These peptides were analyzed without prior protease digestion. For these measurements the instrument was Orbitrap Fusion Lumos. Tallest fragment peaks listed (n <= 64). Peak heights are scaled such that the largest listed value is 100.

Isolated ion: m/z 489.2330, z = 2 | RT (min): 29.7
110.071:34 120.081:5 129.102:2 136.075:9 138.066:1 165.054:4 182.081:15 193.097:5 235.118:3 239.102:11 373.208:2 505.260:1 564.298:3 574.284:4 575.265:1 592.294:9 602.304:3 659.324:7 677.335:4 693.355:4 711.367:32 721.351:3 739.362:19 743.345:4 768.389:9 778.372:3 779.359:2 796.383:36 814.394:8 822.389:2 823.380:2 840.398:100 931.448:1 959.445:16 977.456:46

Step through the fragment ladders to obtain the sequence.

At charge 2+, a precursor m/z of 489.2330 gives a neutral mass of 976.451 Da.

Stepping through the y ions from the C-terminus, beginning from water plus a proton (19.018):
y1 182.081: +163.063 = Y
y2 239.102: +57.021 = G
y ion 743.345: +504.243 = an unresolved gap
y ion 840.398: +97.053 = P
Taking the last y ion from MH+ leaves 137.06 = H

b ions, from the N-terminus, starting at a proton (1.007):
b2 235.118: +234.111 = possibly A + Y, or F + S, or H + P
b ion 505.260: +270.142 = possibly N + R
b ion 592.294: +87.034 = S
b ion 739.362: +147.068 = F
b ion 796.383: +57.021 = G
MH+ less water exceeds the last b ion by 163.07, corresponding to Y

From these steps alone: HP(270.142 Da)SFGY.

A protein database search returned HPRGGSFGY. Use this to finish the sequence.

Gap 270.142 -> RGG (270.144)
Its calculated mass is 976.452 Da, and the precursor gives 976.451.

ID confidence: 99%
Ions assigned:
m/z 182.08: y1
m/z 239.10: y2
m/z 743.35: y7
m/z 840.40: y8
m/z 235.12: b2
m/z 505.26: b5
m/z 592.29: b6
m/z 739.36: b7
m/z 796.38: b8
m/z 822.39: y8-H2O
m/z 373.21: b3-H2O
m/z 574.28: b6-H2O
m/z 575.27: b6-NH3
m/z 721.35: b7-H2O
m/z 778.37: b8-H2O
m/z 779.36: b8-NH3
m/z 564.30: a6
m/z 711.37: a7
m/z 768.39: a8
m/z 977.46: p
m/z 602.30: int PRGGSF
m/z 110.07: imm H
m/z 120.08: imm F
m/z 136.08: imm Y